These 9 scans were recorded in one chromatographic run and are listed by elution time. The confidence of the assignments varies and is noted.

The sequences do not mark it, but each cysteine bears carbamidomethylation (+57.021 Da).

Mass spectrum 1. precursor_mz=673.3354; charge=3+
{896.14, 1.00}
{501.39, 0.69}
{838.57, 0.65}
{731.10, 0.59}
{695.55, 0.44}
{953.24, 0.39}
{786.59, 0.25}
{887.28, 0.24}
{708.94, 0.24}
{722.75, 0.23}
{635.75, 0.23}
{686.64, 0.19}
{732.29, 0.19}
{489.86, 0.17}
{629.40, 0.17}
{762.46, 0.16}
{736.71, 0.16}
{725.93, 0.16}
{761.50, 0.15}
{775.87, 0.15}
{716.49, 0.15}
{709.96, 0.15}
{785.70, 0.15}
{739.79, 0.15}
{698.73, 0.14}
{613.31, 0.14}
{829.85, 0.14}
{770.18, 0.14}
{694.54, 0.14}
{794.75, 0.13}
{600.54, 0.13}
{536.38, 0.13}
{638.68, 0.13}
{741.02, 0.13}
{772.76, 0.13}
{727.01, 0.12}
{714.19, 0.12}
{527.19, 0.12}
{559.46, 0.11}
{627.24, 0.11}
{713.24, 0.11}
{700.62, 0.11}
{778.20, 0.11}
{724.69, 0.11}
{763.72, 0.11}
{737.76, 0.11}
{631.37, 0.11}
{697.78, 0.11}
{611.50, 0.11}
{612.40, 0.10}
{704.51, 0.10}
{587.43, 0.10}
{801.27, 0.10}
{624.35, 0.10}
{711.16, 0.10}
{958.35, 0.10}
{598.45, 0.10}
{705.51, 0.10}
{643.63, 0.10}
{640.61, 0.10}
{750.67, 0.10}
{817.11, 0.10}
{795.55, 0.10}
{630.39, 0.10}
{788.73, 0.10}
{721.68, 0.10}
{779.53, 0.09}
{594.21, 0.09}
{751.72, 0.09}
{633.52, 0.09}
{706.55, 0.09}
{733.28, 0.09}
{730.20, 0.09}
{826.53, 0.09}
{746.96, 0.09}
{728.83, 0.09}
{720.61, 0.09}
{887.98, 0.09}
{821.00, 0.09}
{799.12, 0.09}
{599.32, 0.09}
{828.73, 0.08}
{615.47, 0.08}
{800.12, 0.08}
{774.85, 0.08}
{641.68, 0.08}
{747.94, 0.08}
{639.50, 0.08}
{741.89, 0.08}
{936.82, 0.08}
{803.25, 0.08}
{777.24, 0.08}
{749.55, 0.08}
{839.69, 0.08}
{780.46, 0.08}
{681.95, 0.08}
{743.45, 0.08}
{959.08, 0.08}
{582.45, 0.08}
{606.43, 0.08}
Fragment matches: y4 = 536.38 | y12(2+) = 695.55 | y13(2+) = 731.10 | y6 = 779.53 | y15(2+) = 838.57 | y16(2+) = 896.14 | y17(2+) = 953.24
Top candidate: LNDSQAPKADAQQN[Deamidated]KFNK
Conf.: fair
Close rivals: LNDSQAPKADAQQ[Deamidated]NKFNK - speculative; LNDSQAPKADAQ[Deamidated]QNKFNK - speculative; LNDSQAPKADAQQNKFN[Deamidated]K - speculative

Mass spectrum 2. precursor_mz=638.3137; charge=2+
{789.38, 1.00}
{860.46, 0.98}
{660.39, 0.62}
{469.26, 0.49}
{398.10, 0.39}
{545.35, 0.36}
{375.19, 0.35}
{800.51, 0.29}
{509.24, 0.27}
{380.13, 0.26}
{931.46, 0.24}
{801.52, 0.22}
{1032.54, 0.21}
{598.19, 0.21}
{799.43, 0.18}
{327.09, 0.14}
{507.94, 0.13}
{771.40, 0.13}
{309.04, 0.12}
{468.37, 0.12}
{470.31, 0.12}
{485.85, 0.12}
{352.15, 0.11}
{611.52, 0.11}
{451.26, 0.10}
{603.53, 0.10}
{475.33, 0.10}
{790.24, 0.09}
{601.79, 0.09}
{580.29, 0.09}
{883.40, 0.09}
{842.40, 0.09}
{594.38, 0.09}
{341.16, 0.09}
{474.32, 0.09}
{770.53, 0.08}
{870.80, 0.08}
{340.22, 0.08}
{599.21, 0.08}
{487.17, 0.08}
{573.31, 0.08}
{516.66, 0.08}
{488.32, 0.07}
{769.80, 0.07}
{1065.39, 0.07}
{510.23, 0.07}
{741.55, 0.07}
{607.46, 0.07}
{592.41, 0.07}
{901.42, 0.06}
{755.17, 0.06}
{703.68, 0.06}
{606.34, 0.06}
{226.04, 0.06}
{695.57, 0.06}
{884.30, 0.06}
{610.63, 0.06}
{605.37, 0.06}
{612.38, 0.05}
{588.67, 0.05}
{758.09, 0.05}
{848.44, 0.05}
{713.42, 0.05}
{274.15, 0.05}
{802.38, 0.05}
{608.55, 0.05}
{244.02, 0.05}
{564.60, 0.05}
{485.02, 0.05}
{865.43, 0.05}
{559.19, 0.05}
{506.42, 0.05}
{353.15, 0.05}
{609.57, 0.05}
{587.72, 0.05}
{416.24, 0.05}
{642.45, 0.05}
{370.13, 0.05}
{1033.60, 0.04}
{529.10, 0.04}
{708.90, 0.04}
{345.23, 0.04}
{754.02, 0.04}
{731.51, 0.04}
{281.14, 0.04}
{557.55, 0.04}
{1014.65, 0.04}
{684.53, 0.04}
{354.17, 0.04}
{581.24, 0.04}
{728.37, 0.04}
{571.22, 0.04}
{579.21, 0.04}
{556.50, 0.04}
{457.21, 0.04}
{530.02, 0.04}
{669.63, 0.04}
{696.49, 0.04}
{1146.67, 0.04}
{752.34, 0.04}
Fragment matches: b2-H2O = 226.04 | b2 = 244.02 | y2 = 274.15 | b3-H2O = 327.09 | b3 = 345.23 | y3 = 375.19 | b4-H2O = 398.10 | b4 = 416.24 | b5-H2O = 469.26 | b5 = 487.17 | y4 = 488.32 | y10-H2O(2+) = 507.94 | y5 = 545.35 | b6-H2O = 598.19 | y6-H2O = 642.45 | y6 = 660.39 | y7-H2O = 771.40 | y7 = 789.38 | y7 M+1 = 790.24 | y8-H2O = 842.40 | y8 = 860.46 | b9-H2O = 883.40 | b9 = 901.42 | y9 = 931.46 | y10 = 1032.54 | y10 M+1 = 1033.60 | y11 = 1146.67
Top candidate: ENTAAEN[Deamidated]GLTVR
Conf.: firm

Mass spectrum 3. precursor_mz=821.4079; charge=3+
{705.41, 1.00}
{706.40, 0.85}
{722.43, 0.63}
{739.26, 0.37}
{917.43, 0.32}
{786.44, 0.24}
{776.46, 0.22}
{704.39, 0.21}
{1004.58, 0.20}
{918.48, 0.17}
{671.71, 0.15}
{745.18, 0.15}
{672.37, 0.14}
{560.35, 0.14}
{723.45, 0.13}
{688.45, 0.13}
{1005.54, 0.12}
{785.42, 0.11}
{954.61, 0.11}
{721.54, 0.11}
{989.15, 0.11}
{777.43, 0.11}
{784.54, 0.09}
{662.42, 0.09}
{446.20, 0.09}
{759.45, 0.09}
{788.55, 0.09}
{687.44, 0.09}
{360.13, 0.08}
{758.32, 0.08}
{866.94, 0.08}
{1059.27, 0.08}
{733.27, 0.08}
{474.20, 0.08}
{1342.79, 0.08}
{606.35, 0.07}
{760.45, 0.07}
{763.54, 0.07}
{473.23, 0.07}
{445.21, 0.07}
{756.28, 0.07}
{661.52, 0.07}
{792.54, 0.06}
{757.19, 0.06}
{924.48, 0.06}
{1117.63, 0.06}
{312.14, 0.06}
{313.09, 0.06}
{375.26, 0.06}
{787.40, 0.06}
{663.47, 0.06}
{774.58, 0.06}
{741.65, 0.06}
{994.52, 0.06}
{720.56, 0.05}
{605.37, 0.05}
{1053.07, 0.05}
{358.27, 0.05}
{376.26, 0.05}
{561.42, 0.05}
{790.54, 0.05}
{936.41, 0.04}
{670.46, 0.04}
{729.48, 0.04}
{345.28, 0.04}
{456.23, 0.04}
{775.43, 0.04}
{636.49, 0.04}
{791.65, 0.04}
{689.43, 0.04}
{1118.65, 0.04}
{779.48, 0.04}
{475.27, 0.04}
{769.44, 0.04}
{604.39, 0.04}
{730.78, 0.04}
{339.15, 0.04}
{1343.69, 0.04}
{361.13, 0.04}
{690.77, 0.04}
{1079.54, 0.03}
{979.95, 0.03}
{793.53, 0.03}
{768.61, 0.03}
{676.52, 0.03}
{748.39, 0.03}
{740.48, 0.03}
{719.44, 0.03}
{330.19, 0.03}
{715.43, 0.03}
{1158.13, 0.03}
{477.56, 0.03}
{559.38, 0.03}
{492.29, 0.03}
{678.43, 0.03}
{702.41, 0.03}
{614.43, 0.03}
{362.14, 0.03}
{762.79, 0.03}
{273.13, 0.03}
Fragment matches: y3 = 345.28 | y4 = 474.20 | b5 = 614.43 | y6-NH3 = 687.44 | y6 = 704.39 | b6 = 729.48 | y19(3+) or b13-H2O(2+) = 745.18 | b7-NH3 = 769.44 | b7 = 786.44 | b7 M+1 = 787.40 | y15(2+) = 866.94 | y16(2+) = 924.48 | y8 = 954.61 | y17(2+) = 989.15 | y18(2+) = 1053.07 | b20(2+) = 1158.13
Top candidate: LDQKEDGSKYETIHLTEEPTK at M+1
Conf.: firm

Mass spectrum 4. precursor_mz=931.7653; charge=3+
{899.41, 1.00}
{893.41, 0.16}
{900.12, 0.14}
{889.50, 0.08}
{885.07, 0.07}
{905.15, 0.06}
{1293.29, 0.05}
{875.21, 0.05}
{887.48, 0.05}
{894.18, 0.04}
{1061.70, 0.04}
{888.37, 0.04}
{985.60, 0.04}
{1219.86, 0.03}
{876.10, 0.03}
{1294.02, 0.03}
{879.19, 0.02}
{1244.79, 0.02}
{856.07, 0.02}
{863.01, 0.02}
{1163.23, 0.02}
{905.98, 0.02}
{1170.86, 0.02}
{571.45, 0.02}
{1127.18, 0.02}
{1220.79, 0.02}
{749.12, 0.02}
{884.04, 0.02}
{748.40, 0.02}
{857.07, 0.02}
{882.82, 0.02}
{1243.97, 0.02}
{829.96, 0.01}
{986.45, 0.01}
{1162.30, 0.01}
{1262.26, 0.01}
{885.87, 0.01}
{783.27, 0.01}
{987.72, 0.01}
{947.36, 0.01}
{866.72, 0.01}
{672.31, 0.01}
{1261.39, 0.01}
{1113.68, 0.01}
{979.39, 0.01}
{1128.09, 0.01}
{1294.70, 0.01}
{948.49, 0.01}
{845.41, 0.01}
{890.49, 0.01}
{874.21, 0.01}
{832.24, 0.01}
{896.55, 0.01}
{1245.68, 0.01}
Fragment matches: b15-H3PO4(2+) = 856.07 | p-H3PO4(3+) = 899.41 | y9 = 985.60 | y9 M+1 = 986.45 | y18(2+) = 1061.70 | y21(2+) = 1219.86 | y22(2+) = 1293.29
Top candidate: AHFNAMFQPSS[Phospho]PTRRPGFSPTSHR
Conf.: good
Close rivals: AHFNAMFQPS[Phospho]SPTRRPGFSPTSHR - speculative

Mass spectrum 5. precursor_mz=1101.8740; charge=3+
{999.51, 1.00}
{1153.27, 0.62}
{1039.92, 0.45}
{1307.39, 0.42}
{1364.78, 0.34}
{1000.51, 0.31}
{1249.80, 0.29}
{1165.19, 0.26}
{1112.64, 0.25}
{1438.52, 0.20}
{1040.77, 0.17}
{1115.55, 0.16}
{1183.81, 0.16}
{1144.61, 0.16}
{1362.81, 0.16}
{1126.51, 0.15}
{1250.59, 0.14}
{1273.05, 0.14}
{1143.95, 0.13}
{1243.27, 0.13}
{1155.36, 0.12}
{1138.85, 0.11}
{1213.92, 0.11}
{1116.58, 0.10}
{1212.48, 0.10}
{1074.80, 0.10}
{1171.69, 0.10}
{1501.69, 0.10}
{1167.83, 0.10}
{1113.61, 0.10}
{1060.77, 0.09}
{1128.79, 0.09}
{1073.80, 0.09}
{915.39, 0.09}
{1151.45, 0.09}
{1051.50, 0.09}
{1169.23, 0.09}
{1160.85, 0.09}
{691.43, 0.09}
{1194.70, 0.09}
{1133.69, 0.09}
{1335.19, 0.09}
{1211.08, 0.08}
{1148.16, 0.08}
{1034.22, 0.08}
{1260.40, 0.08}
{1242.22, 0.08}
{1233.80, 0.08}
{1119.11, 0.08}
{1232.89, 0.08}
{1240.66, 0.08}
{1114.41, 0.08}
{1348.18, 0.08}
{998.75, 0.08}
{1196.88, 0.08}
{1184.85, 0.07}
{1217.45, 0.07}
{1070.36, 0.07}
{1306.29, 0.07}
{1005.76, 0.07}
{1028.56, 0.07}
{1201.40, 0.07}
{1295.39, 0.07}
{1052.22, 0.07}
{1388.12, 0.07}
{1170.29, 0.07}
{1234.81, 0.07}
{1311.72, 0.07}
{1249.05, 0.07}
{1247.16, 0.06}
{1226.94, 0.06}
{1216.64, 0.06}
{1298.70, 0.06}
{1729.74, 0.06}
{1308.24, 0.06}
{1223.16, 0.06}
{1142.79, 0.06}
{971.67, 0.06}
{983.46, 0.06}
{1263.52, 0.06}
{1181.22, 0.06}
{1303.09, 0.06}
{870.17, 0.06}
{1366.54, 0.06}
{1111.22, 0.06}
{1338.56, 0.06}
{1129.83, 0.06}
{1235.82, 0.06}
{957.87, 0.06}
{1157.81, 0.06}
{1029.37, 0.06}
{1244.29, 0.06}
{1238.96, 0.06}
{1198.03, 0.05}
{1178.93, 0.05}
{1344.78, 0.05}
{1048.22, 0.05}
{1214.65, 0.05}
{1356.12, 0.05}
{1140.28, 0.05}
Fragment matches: b6 = 691.43 | b23(3+) or b15(2+) = 915.39 | b16(2+) = 971.67 | y8 = 999.51 | y8 M+1 = 1000.51 | y25(3+) = 1039.92 | y9 = 1112.64 | y9 M+1 = 1113.61 | b19(2+) = 1153.27 | y20(2+) = 1243.27 | y10 or b21-H2O(2+) = 1249.80 | y21(2+) = 1307.39 | y11-H2O = 1344.78 | y11 = 1362.81 | y22(2+) = 1364.78 | y23(2+) = 1438.52
Top candidate: ADNKFN[Deamidated]KEQQNAFYEILHLPNLNEEQR
Conf.: fair
Close rivals: ADNKFNKEQQN[Deamidated]AFYEILHLPNLNEEQR - speculative; ADNKFNKEQ[Deamidated]QNAFYEILHLPNLNEEQR - speculative; ADN[Deamidated]KFNKEQQNAFYEILHLPNLNEEQR - speculative

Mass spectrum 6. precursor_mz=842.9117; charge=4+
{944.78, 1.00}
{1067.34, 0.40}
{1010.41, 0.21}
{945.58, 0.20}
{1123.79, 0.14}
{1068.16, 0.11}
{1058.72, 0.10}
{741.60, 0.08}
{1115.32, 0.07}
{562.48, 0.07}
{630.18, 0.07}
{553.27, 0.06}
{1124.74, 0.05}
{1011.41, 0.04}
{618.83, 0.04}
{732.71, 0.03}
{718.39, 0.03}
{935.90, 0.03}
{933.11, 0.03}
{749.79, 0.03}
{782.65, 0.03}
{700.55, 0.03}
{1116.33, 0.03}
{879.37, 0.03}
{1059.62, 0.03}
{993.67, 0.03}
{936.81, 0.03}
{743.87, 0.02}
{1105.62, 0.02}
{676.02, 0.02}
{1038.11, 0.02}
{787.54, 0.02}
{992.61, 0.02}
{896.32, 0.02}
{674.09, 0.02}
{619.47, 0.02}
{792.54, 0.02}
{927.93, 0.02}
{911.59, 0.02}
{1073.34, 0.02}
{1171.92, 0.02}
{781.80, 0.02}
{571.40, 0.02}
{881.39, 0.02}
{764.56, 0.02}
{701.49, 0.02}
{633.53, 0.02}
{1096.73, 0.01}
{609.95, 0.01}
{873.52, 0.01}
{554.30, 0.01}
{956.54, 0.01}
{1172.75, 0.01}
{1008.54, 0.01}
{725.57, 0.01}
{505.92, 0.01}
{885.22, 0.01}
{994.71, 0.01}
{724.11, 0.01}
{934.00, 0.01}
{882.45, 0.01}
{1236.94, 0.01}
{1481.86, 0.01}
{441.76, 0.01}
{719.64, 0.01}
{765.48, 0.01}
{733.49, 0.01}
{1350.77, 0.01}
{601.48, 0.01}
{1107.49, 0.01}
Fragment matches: b5-H2O = 553.27 | b5-H2O M+1 = 554.30 | y16(3+) = 630.18 | b6 = 718.39 | y13(2+) = 782.65 | y16(2+) = 944.78 | b8 = 1010.41 | b8 M+1 = 1011.41 | y26(3+) = 1038.11 | y18(2+) = 1067.34 | b9-H2O = 1105.62 | y19(2+) = 1123.79
Top candidate: EQQNAFYEILNMPNLNEEQRN[Deamidated]GFIQSLK
Conf.: fair
Close rivals: EQQNAFYEILNMPN[Deamidated]LNEEQRNGFIQSLK - speculative; EQQNAFYEILNMPNLN[Deamidated]EEQRNGFIQSLK - speculative

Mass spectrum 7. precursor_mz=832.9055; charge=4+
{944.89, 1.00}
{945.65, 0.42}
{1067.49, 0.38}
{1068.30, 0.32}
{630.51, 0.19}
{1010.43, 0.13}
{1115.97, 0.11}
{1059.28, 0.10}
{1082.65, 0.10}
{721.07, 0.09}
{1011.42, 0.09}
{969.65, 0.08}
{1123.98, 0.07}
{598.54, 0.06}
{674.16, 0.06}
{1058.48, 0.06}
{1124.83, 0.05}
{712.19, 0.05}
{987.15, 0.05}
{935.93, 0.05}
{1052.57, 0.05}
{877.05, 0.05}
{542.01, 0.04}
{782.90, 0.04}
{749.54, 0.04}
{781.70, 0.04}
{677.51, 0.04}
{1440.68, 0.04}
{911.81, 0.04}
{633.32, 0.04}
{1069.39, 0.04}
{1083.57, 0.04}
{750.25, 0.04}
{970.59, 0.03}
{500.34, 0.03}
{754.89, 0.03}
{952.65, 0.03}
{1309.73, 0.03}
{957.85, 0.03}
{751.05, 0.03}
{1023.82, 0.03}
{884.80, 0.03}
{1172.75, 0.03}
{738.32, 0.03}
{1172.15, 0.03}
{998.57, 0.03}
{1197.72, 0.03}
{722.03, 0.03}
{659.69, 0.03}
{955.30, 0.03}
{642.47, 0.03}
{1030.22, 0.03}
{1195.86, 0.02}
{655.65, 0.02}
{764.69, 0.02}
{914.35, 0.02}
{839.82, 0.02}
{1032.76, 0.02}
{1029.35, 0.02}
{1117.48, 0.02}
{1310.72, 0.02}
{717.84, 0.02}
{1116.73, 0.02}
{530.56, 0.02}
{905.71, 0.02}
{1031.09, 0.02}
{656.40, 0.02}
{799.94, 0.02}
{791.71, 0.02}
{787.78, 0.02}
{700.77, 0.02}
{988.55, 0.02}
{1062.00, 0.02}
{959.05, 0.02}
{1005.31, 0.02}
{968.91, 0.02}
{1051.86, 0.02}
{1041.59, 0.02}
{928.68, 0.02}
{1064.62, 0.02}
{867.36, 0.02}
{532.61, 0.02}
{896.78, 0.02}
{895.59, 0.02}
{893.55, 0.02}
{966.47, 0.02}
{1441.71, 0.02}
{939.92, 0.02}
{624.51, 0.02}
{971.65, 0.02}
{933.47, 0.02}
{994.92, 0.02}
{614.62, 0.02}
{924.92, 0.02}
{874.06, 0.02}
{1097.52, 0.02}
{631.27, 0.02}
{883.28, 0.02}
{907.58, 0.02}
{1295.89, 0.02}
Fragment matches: no ion series assigned
Top candidate: no reliable match

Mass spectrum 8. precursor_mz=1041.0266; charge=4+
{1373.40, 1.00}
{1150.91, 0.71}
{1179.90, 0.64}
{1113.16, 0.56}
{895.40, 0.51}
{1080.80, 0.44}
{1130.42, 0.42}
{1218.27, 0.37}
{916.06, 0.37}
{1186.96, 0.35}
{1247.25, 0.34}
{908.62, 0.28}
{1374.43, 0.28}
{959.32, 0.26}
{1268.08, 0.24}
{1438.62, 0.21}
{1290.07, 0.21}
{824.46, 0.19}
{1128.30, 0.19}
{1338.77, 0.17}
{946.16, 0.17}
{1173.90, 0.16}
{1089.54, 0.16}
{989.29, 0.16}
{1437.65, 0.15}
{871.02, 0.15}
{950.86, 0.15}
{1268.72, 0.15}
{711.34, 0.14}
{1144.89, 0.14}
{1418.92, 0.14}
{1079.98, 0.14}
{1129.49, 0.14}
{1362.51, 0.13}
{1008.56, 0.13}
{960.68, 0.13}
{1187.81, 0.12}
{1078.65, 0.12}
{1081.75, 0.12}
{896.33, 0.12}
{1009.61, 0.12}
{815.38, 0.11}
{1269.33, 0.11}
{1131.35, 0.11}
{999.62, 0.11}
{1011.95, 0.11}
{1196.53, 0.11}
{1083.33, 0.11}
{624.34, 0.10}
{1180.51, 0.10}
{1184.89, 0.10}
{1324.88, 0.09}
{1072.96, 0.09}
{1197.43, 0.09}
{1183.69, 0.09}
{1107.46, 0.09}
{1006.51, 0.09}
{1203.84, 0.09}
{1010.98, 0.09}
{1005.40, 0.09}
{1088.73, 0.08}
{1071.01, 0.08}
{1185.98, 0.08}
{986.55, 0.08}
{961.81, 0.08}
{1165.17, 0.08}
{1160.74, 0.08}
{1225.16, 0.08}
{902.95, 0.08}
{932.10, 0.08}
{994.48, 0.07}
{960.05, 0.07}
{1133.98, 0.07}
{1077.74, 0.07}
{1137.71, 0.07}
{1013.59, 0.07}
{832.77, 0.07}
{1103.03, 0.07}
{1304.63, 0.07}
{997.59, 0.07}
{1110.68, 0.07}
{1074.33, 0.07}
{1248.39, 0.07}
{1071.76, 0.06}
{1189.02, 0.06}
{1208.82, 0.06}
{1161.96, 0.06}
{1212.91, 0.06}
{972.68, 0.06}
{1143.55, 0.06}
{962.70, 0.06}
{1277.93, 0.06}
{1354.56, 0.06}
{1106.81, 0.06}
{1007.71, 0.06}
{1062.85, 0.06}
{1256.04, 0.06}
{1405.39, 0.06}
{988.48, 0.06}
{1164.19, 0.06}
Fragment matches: y5 = 624.34 | y6 = 711.34 | y7 = 824.46 | y8 = 895.40 | y8 M+1 = 896.33 | y24(3+) = 916.06 | y9 = 1008.56 | b18(2+) = 1078.65 | b29(3+) = 1113.16 | b19(2+) = 1128.30 | b30(3+) = 1150.91 | b31(3+) = 1179.90 | b20(2+) = 1184.89 | y11 = 1196.53 | y11 M+1 = 1197.43 | b32(3+) = 1218.27 | b33(3+) = 1247.25 | b23(2+) = 1362.51 | y24(2+) = 1373.40 | b24(2+) = 1418.92 | y13 = 1437.65
Top candidate: DQTRKEDELNSVDDIHFLVLQNLIQSTLALSDSQM[Oxidation]K at M+1
Conf.: good

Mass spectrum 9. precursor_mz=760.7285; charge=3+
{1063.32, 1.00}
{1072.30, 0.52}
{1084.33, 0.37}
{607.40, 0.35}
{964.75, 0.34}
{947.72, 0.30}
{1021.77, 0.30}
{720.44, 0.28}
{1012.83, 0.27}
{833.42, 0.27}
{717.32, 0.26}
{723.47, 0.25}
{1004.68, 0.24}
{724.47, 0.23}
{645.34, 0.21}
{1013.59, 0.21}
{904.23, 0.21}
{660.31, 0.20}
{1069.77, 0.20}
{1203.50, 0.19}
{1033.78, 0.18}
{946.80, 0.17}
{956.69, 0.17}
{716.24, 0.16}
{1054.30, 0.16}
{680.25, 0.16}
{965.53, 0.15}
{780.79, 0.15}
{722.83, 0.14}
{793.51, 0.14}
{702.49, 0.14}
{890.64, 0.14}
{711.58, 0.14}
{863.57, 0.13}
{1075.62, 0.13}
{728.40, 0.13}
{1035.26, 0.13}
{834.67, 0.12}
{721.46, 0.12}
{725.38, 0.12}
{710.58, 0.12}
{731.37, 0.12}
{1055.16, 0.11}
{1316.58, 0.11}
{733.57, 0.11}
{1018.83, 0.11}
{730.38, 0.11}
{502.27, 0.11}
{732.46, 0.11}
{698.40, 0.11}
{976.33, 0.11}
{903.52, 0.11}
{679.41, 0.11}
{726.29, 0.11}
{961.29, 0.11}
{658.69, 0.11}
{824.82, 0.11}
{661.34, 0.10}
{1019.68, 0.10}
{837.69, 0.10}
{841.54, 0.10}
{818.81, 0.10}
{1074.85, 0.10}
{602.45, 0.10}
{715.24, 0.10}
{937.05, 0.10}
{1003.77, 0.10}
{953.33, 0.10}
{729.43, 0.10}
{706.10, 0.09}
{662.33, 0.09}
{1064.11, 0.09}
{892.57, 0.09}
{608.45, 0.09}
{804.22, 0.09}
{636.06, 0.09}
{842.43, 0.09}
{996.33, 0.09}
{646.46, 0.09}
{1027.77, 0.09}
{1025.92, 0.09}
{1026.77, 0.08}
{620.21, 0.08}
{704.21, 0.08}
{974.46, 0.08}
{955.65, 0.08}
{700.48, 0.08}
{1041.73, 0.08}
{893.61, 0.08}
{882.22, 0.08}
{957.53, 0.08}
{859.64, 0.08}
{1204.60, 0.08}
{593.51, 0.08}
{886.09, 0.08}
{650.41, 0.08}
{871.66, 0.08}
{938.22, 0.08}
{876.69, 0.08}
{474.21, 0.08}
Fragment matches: no ion series assigned
Top candidate: no reliable match

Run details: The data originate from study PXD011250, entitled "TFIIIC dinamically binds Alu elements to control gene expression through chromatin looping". Material from Homo sapiens was analysed. The study examines how the RNA polymerase III factor TFIIIC binds Alu elements and shapes long-range chromatin contacts that control cell-cycle gene expression, notably during serum starvation. Chromatin immunoprecipitation of the TFIIIC subunit GTF3C2 (with rabbit IgG as control) from human breast cancer cells was followed by mass spectrometry to identify co-bound proteins. Sample details: extract: chromatin immunoprecipitation, on-bead tryptic digest. Protease used: trypsin. Tandem mass spectra were obtained on LTQ Orbitrap Velos by means of CID fragmentation. MS2 resolution: low (0.5 m/z tolerance).